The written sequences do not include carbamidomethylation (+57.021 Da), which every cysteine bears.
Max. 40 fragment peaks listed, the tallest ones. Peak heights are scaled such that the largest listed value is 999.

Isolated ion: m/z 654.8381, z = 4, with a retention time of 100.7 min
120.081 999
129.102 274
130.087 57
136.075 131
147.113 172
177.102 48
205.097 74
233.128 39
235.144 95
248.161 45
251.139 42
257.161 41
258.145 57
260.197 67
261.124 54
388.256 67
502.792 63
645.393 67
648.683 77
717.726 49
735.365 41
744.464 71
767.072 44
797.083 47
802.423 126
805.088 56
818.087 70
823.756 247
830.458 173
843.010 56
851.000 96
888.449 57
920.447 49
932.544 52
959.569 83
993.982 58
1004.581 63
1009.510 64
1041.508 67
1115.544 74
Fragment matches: 147.11: y1, 388.26: y3, 830.46: y14++, 717.73: y18+++, 823.76: y21+++, 205.10: b2, 993.98: b17++, 129.10: y1-H2O, 130.09: y1-NH3, 257.16: y2-H2O, 258.15: y2-NH3, 1041.51: b18-H2O++, 177.10: a2, 120.08: F immonium, 136.08: Y immonium
Leading candidate: FGNM[Oxidation]YRATPNLSRLFSDLELQK [fairly high, 90%]
Elemental formula: C116H182N32O35S; Theoretical neutral mass: 2615.3166 Da; Precursor error: +2.6 ppm; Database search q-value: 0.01; Source protein: GATOR complex protein NPRL2-like (LOC113504071, A0A7E5WMI3); Protein positions: 310-331; Measured neutral mass: 2615.323 Da; Residues whose order the peaks leave open: N3-M4, Y5-T8, P9-D17, L18-E19, L20-Q21

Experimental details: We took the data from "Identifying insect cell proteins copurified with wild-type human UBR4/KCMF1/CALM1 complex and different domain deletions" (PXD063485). The sample was prepared from Trichoplusia ni. Experimental condition: strain: High Five cells; material: purified recombinant human UBR4/KCMF1/CALM1 complex with copurified insect proteins; extract: HisTrap affinity and size-exclusion purification. The digest was prepared with trypsin. The fragmentation method was HCD, and the measurements were made on Orbitrap Exploris 480.